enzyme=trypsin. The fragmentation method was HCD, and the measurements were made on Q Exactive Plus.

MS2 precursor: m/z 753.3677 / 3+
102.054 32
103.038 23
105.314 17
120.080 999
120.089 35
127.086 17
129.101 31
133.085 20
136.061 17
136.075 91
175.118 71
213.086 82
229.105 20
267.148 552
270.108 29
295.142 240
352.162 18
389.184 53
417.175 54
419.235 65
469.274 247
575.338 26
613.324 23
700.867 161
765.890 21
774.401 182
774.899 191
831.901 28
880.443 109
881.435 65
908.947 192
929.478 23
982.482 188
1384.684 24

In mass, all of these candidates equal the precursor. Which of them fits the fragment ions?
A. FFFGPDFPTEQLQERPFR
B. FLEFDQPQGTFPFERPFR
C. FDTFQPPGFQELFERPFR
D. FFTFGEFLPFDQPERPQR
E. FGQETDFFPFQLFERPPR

Select A (FFFGPDFPTEQLQERPFR). Looking at matched b and y ions, we get 10 for A, 3 for B, 3 for C, 3 for D and 1 for E.

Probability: 0.90
Annotated peaks:
| m/z | ion |
|---|---|
| 102.054 | imm E |
| 120.080 | imm F |
| 175.118 | y_1+ |
| 213.086 | PD internal |
| 267.148 | a_2+ |
| 270.108 | GPD internal |
| 295.142 | b_2+ |
| 352.162 | FFG internal |
| 417.175 | FGPD internal |
| 419.235 | y_3+ |
| 575.338 | y_4+ |
| 700.867 | y_11++ |
| 765.890 | y_12-NH3++ |
| 774.401 | y_12++ |
| 774.899 | y_12++ M+1 |
| 831.901 | y_13++ |
| 880.443 | y_14++ |
| 908.947 | y_15++ |
| 982.482 | y_16++ |